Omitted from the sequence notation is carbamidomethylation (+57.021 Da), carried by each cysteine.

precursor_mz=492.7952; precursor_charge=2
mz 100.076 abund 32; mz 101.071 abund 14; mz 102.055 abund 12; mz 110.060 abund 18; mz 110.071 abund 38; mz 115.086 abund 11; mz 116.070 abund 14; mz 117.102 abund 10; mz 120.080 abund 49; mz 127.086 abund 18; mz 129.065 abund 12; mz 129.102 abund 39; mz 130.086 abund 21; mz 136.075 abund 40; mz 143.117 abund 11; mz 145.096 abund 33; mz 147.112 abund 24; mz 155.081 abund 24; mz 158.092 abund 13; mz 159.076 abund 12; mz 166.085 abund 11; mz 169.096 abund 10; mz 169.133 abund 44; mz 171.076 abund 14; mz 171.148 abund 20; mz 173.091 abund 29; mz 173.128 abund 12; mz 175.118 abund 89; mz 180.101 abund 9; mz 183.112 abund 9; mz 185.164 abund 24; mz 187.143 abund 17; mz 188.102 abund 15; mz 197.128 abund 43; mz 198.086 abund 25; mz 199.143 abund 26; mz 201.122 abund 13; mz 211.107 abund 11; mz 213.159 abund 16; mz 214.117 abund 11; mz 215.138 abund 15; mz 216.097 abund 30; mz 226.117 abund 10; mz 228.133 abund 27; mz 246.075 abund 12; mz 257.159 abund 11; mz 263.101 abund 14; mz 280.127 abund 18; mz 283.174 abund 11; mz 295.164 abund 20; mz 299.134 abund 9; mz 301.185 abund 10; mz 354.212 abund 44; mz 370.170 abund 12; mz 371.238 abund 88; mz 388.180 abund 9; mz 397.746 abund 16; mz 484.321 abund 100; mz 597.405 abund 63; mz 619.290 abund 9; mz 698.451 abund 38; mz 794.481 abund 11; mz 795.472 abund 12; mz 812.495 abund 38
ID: ATNTLLPVR
Assignment confidence: confident
Modified residues: none
Monoisotopic mass: 983.5764 Da
Mass error: -0.5 ppm
Explained intensity: 54%
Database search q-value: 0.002
Precursor neutral mass: 983.576 Da
Order not fixed by the main ion series: A1-T2, P7-V8
Peak assignments: 145.10 (a2), 155.08 (b2-18), 158.09 (y1-17), 169.13 (int(PV-28)), 173.09 (b2), 175.12 (y1), 187.14 (int(TL-28)), 188.10 (int(TN-28)), 197.13 (int(PV)), 198.09 (int(TN-18)), 215.14 (int(TL)), 216.10 (int(TN)), 257.16 (y2-17), 354.21 (y3-17), 370.17 (b4-18), 371.24 (y3), 388.18 (b4), 397.75 (y7-18^2+), 484.32 (y4), 597.41 (y5), 698.45 (y6), 794.48 (y7-18), 795.47 (y7-17), 812.50 (y7)

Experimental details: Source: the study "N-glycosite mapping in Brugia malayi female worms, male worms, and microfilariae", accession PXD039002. Sample species: Brugia malayi. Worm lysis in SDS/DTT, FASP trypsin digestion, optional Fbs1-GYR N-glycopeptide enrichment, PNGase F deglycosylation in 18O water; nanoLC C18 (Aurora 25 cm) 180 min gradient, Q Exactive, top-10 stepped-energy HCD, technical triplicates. The sample: material: microfilariae; time: microfilariae; treatment: PNGase F deglycosylation in 18O water; extract: total tryptic peptides (no enrichment). Digestion enzyme: trypsin. For these measurements the instrument was Q Exactive and fragmentation was done by HCD.